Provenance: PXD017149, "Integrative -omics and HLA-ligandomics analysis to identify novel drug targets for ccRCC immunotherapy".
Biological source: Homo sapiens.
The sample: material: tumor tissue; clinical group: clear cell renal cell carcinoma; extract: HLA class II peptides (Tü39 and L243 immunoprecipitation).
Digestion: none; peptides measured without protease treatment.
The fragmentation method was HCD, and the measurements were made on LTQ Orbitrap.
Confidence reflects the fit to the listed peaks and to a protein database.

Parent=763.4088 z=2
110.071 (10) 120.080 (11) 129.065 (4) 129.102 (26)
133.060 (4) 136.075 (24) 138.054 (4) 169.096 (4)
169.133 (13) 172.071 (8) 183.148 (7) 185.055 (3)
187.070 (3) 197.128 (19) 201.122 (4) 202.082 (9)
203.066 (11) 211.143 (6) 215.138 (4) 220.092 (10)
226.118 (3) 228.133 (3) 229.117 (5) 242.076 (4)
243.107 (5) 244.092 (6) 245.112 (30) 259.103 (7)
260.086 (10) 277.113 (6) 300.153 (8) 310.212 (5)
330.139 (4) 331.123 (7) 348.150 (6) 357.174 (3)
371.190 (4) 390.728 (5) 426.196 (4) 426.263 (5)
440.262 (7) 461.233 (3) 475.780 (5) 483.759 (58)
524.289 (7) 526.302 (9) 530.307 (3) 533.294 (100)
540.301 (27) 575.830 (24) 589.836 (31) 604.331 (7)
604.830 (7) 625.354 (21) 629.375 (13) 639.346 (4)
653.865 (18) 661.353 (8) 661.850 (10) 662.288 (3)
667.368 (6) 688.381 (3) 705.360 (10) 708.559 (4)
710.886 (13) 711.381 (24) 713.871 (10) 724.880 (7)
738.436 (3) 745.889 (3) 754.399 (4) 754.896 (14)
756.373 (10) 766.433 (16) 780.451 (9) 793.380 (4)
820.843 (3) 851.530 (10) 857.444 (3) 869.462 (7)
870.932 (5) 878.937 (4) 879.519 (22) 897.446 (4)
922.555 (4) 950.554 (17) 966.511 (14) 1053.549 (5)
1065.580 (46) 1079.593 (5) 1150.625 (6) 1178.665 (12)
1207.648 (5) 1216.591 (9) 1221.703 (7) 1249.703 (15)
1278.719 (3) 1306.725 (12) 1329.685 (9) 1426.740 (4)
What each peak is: y2 220.092 | y3 277.113 | y4 348.150 | y5 461.233 | y9 897.446 | y10 1053.549 | y12 1329.685 | y13 1426.740 | y13^2 713.871 | b2 197.128 | b3 310.212 | b5 629.375 | b6 766.433 | b7 879.519 | b7^2 440.262 | b8 950.554 | b8^2 475.780 | b9 1065.580 | b9^2 533.294 | b10 1178.665 | b10^2 589.836 | b11 1249.703 | b11^2 625.354 | b12 1306.725 | b12^2 653.865 | b13^2 710.886 | y2-18 202.082 | y2-17 203.066 | y3-18 259.103 | y3-17 260.086 | y4-18 330.139 | y4-17 331.123 | y13-17^2 705.360 | b9-18^2 524.289 | a2 169.133 | a6 738.436 | a8 922.555 | a11 1221.703 | p-18^2 754.399 | p-17^2 754.896 | internal AG 129.065 | internal GN 172.071 | internal PL-28 183.148 | internal AD 187.070 | internal DL-28 201.122 | internal PL 211.143 | internal DL 229.117 | internal AGN 243.107 | internal IAD 300.153 | internal DLAG 357.174 | internal ADLA 371.190 | internal PLYR 530.307 | internal PLYRH 667.368 | internal PLYRHI 780.451 | imm. H 110.071 | imm. Y 136.075
Possible peptides:
- VPLYRHIADLAGNS | 99%
Modifications: none
Chemical formula: C68H108N20O20
Explained intensity: 61%
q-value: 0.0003
Protein match: Alpha-enolase (ENO1, P06733)
Protein positions: 128-141
Species: Homo sapiens
Measured neutral mass: 1524.803 Da